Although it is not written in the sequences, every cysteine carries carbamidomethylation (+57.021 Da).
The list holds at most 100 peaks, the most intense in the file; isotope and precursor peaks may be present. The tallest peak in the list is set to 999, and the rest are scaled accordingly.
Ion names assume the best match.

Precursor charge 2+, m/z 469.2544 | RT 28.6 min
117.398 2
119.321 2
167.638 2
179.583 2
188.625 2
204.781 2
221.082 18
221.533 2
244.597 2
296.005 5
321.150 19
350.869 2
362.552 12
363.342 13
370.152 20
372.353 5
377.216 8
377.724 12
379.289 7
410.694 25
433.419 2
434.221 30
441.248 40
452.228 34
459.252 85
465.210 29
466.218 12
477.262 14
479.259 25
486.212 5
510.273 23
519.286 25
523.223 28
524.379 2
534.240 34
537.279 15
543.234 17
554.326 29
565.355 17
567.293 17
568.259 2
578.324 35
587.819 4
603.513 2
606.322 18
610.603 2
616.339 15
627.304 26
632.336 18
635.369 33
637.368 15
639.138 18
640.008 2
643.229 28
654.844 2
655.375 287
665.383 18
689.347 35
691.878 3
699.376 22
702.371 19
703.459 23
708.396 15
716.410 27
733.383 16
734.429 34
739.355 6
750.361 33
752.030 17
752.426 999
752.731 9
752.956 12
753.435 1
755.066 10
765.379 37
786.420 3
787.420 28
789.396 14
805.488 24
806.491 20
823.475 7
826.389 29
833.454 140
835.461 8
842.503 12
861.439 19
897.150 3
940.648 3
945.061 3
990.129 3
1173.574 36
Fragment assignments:
* 441.248 = y3
* 554.326 = y4
* 655.375 = y5
* 752.426 = y6
* 823.475 = y7
* 637.368 = y5-H2O
* 734.429 = y6-H2O
* 479.259 = b5-H2O
* 627.304 = b6-NH3
* 753.435 = y6+i
Peptide: NAPTLFFK, 99%
Modifications: none; Calculated mass: 936.5069 Da; Explained intensity: 52%; Bonds covered: 5 of 7; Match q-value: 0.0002; Protein match: D-lactate dehydrogenase (cytochrome) (PDIGIT_LOCUS12922, A0A9W4UQ13); Residues: 397-404; Protein's organism: Periconia digitata

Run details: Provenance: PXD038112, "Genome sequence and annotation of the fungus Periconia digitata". The sample was prepared from Periconia digitata. Sample conditions: strain: Y3 (CNCM I-4278); material: mycelium. Peptides were generated by digestion with trypsin. Spectrometer: timsTOF Pro.